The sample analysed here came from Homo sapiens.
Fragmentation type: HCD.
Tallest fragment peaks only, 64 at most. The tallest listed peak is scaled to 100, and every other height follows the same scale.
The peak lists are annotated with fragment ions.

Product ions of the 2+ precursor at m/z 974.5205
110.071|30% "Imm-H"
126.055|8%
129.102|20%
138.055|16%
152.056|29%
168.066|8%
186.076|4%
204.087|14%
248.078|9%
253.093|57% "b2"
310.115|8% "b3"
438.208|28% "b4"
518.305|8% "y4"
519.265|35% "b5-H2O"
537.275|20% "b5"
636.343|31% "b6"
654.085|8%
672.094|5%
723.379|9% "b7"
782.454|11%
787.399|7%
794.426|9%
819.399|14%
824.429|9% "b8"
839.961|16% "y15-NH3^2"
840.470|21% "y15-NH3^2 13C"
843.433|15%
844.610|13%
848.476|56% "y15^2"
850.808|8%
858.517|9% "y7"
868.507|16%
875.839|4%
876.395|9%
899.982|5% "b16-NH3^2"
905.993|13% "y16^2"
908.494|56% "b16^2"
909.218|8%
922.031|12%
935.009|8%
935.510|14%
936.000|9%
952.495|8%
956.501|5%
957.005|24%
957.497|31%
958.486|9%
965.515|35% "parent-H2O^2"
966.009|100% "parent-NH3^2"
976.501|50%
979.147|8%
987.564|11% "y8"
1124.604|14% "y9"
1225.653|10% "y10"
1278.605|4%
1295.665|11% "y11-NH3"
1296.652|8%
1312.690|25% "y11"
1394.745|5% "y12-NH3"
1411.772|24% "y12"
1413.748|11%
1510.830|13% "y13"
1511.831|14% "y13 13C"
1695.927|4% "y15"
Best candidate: HDGKVVSTHEQVLRTKN
Estimated confidence: secure, 99%
Modified residues: none | Formula: C82H138N28O27 | Precursor mass error: -1.1 ppm | Share of listed intensity explained: 61% | Source protein: Keratin, type I cytoskeletal 14 (KRT14, P02533) | Location: 456-472 | Organism: Homo sapiens | Order not shown by the fragments: Q11-L13, R14-K16